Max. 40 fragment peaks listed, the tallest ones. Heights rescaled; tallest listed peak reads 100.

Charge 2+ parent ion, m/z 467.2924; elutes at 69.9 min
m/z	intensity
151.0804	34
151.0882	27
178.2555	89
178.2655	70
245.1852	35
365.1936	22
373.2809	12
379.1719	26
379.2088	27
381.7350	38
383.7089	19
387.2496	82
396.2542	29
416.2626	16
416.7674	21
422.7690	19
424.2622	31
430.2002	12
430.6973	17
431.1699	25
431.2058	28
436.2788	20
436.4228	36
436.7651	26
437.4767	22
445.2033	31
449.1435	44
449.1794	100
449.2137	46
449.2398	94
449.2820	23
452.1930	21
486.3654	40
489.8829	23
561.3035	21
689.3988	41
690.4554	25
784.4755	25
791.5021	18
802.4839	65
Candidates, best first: {"AATGFLKLL": 0.99}
Theoretical neutral mass: 932.5695 Da; Backbone bonds with an ion: 6 of 8; Source protein: DIS3-like exonuclease 2 (DIS3L2, Q8IYB7); Taxon: Homo sapiens; Order taken from the database: G4-F5
Fragment ions: y2 245.1852; y3 373.2809; y7-H2O^2+ 387.2496; y7^2+ 396.2542; y8-H2O^2+ 422.7690; y4 486.3654; b6 561.3035; b7 689.3988; y6 690.4554; b8-H2O 784.4755; y7 791.5021; b8 802.4839

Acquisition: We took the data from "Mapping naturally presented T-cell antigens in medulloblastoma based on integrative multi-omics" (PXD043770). The sample was taken from Homo sapiens. Recorded for this sample: material: brain tumor tissue; clinical group: medulloblastoma; extract: HLA class I immunoprecipitation (W6/32). Undigested sample; no protease applied. Recorded with CID fragmentation (instrument: Orbitrap Fusion Lumos).